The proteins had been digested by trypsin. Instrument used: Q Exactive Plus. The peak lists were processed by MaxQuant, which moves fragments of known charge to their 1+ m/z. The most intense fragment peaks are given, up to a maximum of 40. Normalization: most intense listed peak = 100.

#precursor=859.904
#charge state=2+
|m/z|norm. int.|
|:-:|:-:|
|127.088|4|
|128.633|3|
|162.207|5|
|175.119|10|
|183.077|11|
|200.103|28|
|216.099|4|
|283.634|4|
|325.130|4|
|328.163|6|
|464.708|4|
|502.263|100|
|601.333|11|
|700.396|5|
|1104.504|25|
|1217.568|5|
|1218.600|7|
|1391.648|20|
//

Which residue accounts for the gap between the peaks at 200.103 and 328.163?
The observed gap, 128.060, agrees with the residue mass of glutamine (Q), 128.059.

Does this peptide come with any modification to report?
Yes: carbamidomethylation on C8.

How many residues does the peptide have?
15 amino acid residues.

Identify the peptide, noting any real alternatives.
AQQSSIDC(cam)EVVPTER [near certain, 99%]

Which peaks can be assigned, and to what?
175.119 = y1, 183.077 = b2-NH3, 200.103 = b2, 216.099 = int. QS, 328.163 = b3, 502.263 = y4, 601.333 = y5, 700.396 = y6, 1104.504 = y9, 1391.648 = y12

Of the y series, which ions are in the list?
y1, y4, y5, y6, y9 and y12.